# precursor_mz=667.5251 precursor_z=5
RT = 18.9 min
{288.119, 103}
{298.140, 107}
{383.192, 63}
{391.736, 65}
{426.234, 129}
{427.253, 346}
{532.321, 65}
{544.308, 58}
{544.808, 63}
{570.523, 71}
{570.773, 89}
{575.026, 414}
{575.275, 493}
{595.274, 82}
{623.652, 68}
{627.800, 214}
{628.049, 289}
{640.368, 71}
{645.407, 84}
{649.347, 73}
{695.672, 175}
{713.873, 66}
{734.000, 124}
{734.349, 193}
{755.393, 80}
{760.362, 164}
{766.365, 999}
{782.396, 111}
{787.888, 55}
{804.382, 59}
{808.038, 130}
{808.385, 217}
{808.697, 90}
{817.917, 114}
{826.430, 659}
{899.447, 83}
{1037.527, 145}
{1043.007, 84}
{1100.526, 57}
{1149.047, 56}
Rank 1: ADTLKPEAPNPDTDAYAHESELDAHLQTKR, 0.99
Mods: none; Precursor error: -0.5 ppm; Intensity explained: 57%; Source protein: NADH-quinone oxidoreductase subunit D (nuoD, Q1D8S7); Position in protein: 2-31
Annotation: 288.119 [b3]; 298.140 [internal PEA]; 383.192 [b4-18]; 391.736 [y6^2]; 426.234 [internal KPEA]; 427.253 [y7^2]; 532.321 [y4]; 623.652 [y16^3]; 645.407 [y5]; 649.347 [y11^2]; 695.672 [y18^3]; 713.873 [y12^2]; 755.393 [b7]; 766.365 [y20^3]; 782.396 [y13^2]; 804.382 [y21^3]; 817.917 [y14^2]; 826.430 [b8]; 899.447 [y15^2]; 1037.527 [b10]; 1043.007 [y18^2]; 1100.526 [y19^2]; 1149.047 [y20^2]

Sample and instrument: The sample under study is from Myxococcus xanthus DK 1622. Sample conditions: strain: DK1622 background; material: cells. Proteins were proteolysed with trypsin. Fragmentation: HCD; instrument: Orbitrap Exploris 480.